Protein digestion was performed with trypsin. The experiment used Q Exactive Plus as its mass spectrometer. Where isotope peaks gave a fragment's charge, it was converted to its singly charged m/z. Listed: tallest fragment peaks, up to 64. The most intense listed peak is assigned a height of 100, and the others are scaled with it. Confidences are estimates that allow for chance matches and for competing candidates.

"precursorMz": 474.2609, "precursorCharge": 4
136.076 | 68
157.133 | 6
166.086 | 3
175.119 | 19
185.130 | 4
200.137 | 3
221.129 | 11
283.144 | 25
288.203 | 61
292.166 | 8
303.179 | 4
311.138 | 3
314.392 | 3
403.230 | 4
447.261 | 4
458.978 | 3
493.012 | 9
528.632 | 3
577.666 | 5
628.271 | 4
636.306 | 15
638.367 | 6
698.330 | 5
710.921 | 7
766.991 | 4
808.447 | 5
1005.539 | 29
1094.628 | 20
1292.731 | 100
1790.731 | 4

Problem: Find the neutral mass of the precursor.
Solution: The neutral mass is 1893.014 Da, from (m/z − 1.00728) × 4.

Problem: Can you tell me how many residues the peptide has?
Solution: Number of residues: 15.

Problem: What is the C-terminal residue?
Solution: It is arginine (R).

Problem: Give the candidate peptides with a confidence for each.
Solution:
1) YFYKPTPLRPLDDIR, 99%

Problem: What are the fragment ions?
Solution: 1292.73 (y11), 136.08 (immonium Y), 288.20 (y2), 283.14 (a2), 1094.63 (y9), 175.12 (y1), 292.17 (internal-YK), 710.92 (y12^2), 577.67 (y14^3), 403.23 (y3), 528.63 (y13^3), 311.14 (b2)

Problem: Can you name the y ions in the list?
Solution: y1, y2, y3, y9, y11, y12, y13 and y14.

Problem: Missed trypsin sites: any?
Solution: None.

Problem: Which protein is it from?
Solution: site-specific DNA-methyltransferase (adenine-specific) (PA2735, Q9I0A7), residues 757 to 771.

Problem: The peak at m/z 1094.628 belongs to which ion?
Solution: Peak m/z 1094.628 -> y9: the last 9 residues (PLRPLDDIR), charge 1+.